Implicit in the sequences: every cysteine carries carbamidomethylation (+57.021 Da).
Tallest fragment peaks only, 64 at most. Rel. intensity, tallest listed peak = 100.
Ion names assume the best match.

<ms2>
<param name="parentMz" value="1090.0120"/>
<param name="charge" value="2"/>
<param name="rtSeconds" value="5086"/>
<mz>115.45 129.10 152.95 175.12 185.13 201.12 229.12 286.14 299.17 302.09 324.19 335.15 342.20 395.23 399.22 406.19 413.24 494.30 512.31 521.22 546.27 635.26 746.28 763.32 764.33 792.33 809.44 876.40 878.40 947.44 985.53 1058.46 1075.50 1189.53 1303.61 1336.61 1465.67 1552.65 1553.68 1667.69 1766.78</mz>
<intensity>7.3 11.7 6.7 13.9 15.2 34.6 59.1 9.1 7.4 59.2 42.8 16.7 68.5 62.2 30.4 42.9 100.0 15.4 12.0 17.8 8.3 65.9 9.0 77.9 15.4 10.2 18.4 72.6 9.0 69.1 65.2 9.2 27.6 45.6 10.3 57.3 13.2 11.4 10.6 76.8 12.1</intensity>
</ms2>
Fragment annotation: 175.12 is y(1) +R | 335.15 is y(2) +C | 406.19 is y(3) +A | 521.22 is y(4) +D | 635.26 is y(5) +N | 763.32 is y(6) +Q | 876.40 is y(7) +L | 947.44 is y(8) +A | 1075.50 is y(9) +Q | 1189.53 is y(10) +N | 1336.61 is y(11) +F | 1465.67 is y(12) +E | 1667.69 is y(14) +DS | 1766.78 is y(15) +V | 229.12 is b(2) +EV | 342.20 is b(3) +L | 413.24 is b(4) +A | 512.31 is b(5) +V | 1303.61 is b(12) | 746.28 is y(6)-NH3 | 1058.46 is y(9)-NH3 | 324.19 is b(3)-H2O | 395.23 is b(4)-H2O | 494.30 is b(5)-H2O | 201.12 is a(2) | 185.13 is internal-LA | 286.14 is internal-AVD | 399.22 is internal-LAVD
Matches:
1) EVLAVDSEFNQALQNDACR - 99%
Elemental formula: C90H143N27O34S
Calculated monoisotopic mass: 2178.0011 Da
Mass error: +3.8 ppm
Explained intensity: 82%
Bonds covered: 16 of 18

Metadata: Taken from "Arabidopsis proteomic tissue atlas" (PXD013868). Sample origin: Arabidopsis thaliana. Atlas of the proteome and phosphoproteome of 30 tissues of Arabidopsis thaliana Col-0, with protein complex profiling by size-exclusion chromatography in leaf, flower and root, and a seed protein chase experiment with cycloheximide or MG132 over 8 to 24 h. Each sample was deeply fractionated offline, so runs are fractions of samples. Sample details: strain: Columbia-0; genotype: wild type. Protease for the digest: trypsin. MS2 spectra: HCD, acquired on Q Exactive HF.